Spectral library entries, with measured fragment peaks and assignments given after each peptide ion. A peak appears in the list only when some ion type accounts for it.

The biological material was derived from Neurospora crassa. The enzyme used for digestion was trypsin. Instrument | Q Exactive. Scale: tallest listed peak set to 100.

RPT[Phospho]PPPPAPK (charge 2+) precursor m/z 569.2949
[
- (112.087 21) "imm. R-NH3"
- (129.103 98) "y1-H2O"
- (130.087 16) "y1-NH3"
- (147.113 46) "y1"
- (226.154 30) "y2-H2O"
- (244.166 100) "y2"
- (254.162 76) "b2"
- (266.152 15) "b5-H3PO4²⁺"
- (315.144 18) "b5²⁺"
- (337.198 93) "b3-H3PO4"
- (460.258 14) "int PPPPA"
- (509.308 29) "y5"
- (532.232 18) "b4"
- (606.363 18) "y6"
- (703.414 33) "y7"
]
Match probability: 99%

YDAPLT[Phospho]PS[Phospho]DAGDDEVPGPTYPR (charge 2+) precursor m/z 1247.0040
[
- (136.076 9) "imm. Y"
- (141.102 2) "int AP-CO"
- (169.097 5) "int AP"
- (175.119 10) "y1"
- (183.149 11) "int PL-CO"
- (211.145 6) "int PL"
- (255.147 2) "y2-NH3"
- (272.172 16) "y2"
- (279.098 9) "b2"
- (284.125 3) "int DAP"
- (350.135 6) "b3"
- (392.156 8) "int PLT[Phospho]"
- (435.237 5) "y3"
- (447.189 3) "b4"
- (633.336 7) "y5"
- (643.311 6) "b6-H3PO4"
- (690.361 7) "y6"
- (770.389 3) "y7-NH3"
- (787.411 100) "y7"
- (886.479 9) "y8"
- (997.510 3) "y9-H2O"
- (1015.523 8) "y9"
- (1130.556 8) "y10"
- (1302.597 7) "y12"
- (1373.634 7) "y13"
- (1488.651 3) "y14"
- (1654.736 14) "y16-H3PO4"
]
Match probability: 99%

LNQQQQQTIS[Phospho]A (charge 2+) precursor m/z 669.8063
[
- (101.072 25) "imm. Q"
- (159.077 100) "y2-H3PO4"
- (211.108 9) "b2-NH3"
- (228.135 17) "b2"
- (257.053 21) "y2"
- (272.163 26) "y3-H3PO4"
- (339.167 11) "b3-NH3"
- (356.194 12) "b3"
- (373.210 20) "y4-H3PO4"
- (484.249 16) "b4"
- (612.308 15) "b5"
- (740.368 9) "b6"
]
Match probability: 98%